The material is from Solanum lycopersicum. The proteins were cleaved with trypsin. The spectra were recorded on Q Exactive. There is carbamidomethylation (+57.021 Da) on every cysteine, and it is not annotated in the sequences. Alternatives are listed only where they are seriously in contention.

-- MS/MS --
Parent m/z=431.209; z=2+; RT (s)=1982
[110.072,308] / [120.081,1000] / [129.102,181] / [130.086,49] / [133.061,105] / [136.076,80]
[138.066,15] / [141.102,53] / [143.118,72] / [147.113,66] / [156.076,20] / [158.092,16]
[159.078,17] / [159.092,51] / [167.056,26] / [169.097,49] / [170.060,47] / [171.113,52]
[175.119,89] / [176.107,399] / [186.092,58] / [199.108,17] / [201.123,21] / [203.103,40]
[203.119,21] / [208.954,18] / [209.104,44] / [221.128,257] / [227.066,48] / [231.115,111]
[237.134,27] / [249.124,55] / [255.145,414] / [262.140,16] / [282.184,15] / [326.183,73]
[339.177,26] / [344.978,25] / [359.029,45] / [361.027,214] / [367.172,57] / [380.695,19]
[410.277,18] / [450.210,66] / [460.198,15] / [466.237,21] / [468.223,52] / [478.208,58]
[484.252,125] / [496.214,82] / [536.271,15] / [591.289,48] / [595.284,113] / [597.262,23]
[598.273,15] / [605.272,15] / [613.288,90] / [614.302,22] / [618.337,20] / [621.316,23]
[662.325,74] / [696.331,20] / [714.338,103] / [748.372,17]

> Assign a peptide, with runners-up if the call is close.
{"FTEGTAHV": "very high, 99%"}

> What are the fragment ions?
* 255.15 = y2
* 326.18 = y3
* 484.25 = y5
* 613.29 = y6
* 714.34 = y7
* 249.12 = b2
* 237.13 = y2-H2O
* 466.24 = y5-H2O
* 595.28 = y6-H2O
* 696.33 = y7-H2O
* 231.12 = b2-H2O
* 221.13 = a2
* 159.08 = internal GT
* 209.10 = internal AH
* 367.17 = internal GTAH
* 110.07 = Imm-H
* 120.08 = Imm-F

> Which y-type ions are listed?
y2, y3, y5, y6 and y7.

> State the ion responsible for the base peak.
mz=120.081; ion=Imm-F; description=the immonium ion of phenylalanine

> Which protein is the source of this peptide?
Pyruvate dehydrogenase E1 component subunit alpha (LOC101256654, A0A3Q7JS72), residues 433 to 440; it is shared, with other genes numbering 1.

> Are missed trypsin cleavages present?
No site was missed.